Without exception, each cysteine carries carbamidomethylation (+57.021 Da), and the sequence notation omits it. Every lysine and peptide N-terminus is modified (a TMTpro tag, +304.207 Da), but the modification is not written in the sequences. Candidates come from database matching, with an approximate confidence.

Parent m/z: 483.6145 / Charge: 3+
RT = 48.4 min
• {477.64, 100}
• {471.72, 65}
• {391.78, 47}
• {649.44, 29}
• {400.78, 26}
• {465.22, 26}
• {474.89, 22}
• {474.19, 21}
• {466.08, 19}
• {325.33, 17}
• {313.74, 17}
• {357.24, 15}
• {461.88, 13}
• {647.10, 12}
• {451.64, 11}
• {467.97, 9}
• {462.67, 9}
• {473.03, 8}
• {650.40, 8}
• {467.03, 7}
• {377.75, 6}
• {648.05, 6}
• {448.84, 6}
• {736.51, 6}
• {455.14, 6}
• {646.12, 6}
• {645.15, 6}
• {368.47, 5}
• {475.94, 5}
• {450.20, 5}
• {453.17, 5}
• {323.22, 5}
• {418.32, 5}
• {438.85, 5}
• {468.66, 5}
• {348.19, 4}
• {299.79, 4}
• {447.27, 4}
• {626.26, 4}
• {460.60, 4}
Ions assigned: y3+ = 649.44, y3++ = 325.33, y4+ = 736.51, b3+ = 626.26, b3++ = 313.74, b4++ = 357.24, b5++ = 400.78, b5-H2O++ = 391.78, precursor-H2O+++ = 477.64, y3+ isotope = 650.40
Top hit: SPHSSPTK - strong, 95%
Formula: C51[13C]14H107N13[15N]4O19 | Monoisotopic mass: 1447.8280 Da | Precursor error: -4.4 ppm | Matched intensity: 46% | Bond coverage: 3 of 7 | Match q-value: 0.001 | Species: Homo sapiens | Order taken from the database: S1-H3, P6-K8

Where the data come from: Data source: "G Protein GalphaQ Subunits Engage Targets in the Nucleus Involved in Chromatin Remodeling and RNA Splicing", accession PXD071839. Sample organism: Homo sapiens. Experimental condition: strain: HEK293A; material: cells; extract: streptavidin pulldown of biotinylated proteins; multiplexed conditions: Galphaq(Q209L)-TurboID, Galphaq(wild type)-TurboID, TurboID-CaaX control. The proteins had been digested by trypsin. Run on Orbitrap Fusion, fragmented with CID. Fragment masses are of low resolution, good to about 0.5 m/z.